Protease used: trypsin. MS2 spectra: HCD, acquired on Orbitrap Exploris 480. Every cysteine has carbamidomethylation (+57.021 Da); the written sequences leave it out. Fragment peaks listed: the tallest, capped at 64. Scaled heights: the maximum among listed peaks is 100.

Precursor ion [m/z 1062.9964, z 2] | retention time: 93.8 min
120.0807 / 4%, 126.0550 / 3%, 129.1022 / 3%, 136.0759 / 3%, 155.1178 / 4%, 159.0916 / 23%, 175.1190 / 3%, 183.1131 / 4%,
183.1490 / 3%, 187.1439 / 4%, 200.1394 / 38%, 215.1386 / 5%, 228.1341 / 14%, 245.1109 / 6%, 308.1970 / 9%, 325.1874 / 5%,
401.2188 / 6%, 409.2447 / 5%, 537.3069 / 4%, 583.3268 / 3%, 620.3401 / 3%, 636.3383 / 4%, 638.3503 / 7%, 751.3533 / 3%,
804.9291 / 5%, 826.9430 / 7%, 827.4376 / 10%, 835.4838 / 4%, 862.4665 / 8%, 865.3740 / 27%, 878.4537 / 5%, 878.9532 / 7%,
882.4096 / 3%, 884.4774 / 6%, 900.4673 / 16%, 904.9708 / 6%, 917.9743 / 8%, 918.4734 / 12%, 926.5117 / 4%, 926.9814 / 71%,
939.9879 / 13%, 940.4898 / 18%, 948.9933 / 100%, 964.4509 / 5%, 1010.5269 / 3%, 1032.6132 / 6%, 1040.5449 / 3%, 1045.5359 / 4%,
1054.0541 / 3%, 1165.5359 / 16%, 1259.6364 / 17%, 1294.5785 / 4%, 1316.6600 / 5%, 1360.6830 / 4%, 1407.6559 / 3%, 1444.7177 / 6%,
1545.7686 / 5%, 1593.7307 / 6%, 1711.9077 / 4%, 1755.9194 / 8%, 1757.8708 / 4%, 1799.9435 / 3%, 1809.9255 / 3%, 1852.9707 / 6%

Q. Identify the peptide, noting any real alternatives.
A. TLWMGELEPWMDENFVK
Posterior probability: 99%

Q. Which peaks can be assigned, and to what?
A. 865.3740 [y7-NH3], 159.0916 [imm(W)], 1165.5359 [y9], 1593.7307 [y13], 401.2188 [b3], 215.1386 [b2], 636.3383 [y5], 187.1439 [a2], 120.0807 [imm(F)], 1294.5785 [y10], 129.1022 [y1-H2O], 751.3533 [y6], 882.4096 [y7], 1407.6559 [y11]